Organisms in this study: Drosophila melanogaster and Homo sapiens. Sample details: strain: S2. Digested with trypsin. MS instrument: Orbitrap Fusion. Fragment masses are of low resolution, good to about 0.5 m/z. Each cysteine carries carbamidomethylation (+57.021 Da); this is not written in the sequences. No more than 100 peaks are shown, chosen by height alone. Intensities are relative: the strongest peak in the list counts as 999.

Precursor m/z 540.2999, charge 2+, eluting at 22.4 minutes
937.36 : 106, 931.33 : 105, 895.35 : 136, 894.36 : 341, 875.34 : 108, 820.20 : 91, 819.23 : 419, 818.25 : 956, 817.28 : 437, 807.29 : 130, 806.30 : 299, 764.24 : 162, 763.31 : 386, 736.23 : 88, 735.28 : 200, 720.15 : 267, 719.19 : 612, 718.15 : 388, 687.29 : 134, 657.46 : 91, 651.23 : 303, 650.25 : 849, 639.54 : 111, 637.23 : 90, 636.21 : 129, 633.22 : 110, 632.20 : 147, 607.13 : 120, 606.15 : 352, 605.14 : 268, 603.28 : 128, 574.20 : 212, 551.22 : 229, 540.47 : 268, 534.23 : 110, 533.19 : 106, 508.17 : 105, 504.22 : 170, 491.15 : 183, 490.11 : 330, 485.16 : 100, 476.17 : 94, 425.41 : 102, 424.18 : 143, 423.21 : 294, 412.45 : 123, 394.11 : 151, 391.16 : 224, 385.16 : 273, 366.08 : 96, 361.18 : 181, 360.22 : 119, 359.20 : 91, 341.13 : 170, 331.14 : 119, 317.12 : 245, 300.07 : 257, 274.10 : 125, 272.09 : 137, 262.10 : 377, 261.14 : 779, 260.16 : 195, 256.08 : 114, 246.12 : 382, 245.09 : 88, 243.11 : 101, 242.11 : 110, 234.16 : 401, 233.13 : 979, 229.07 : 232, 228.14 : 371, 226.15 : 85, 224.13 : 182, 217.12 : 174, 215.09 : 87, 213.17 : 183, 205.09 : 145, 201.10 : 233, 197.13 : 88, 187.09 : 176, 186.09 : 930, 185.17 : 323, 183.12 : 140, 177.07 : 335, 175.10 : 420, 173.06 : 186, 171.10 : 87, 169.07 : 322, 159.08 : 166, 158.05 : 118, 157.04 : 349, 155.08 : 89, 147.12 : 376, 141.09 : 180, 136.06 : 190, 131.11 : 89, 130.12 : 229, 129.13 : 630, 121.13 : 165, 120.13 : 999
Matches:
* ANMIVQYLK (prob. 99%)
Modified residues: none
Theoretical neutral mass: 1078.5845 Da
Explained intensity: 19%
Bonds covered: 7 of 8
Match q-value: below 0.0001
From protein: GST-containing FLYWCH zinc-finger protein (gfzf, Q6NP69)
Residues: 520-528
Identified fragments:
186.09 → b2
650.25 → y5
763.31 → y6
147.12 → y1
894.36 → y7
651.23 → y5 13C
423.21 → y3
300.07 → b3-NH3
551.22 → y4
260.16 → y2
136.06 → imm(Y)
764.24 → y6 13C
895.35 → y7 13C
242.11 → y2-H2O